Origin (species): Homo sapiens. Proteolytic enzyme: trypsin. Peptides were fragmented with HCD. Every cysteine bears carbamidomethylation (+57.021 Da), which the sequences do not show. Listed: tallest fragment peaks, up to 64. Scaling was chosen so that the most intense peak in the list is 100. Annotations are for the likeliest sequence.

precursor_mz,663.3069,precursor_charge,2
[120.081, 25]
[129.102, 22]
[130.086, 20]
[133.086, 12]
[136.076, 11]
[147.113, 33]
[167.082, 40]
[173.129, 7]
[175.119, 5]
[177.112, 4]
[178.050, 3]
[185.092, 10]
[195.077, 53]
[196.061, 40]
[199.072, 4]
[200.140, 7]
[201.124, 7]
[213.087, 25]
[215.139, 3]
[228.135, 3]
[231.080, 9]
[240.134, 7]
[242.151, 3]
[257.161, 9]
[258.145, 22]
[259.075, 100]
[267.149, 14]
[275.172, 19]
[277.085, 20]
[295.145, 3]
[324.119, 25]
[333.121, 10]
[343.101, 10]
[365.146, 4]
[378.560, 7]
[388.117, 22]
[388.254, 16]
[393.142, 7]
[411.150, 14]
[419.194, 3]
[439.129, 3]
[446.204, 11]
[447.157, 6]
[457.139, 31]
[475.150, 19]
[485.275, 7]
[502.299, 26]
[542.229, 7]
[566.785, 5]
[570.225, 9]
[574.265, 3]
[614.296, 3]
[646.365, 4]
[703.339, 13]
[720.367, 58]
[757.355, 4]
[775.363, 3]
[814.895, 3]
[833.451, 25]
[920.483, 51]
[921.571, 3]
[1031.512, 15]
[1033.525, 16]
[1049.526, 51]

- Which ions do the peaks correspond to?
    147.113 y1 +K
  275.172 y2 +Q
  388.254 y3 +L
  502.299 y4 +N
  720.367 y5 +W(+31.99)
  833.451 y6 +I
  920.483 y7 +S
  1049.526 y8 +E
  277.085 b2 +EM(+15.99)
  129.102 y1-H2O
  130.086 y1-NH3
  257.161 y2-H2O
  258.145 y2-NH3
  485.275 y4-NH3
  703.339 y5-NH3
  1031.512 y8-H2O
  213.087 b2-CH4SO
  259.075 b2-H2O
  388.117 b3-H2O
  475.150 b4-H2O
  173.129 int. SI-CO
  200.140 int. NL-CO
  201.124 int. SI
  228.135 int. NL
  242.151 int. LQ
  333.121 int. W(+31.99)N
  419.194 int. SIW(+31.99)
  446.204 int. IW(+31.99)N
  574.265 int. W(+31.99)NLQ

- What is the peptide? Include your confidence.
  {"EM(+15.99)ESIW(+31.99)NLQK": "90%"}

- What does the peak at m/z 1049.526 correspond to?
  The signal at m/z 1049.526 corresponds to y8, namely the last 8 residues (ESIWNLQK), charge 1+.

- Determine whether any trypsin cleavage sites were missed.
  Zero.

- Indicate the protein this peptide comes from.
  FMR1-interacting protein NUFIP2 (NUFIP2, Q7Z417), residues 668 to 677.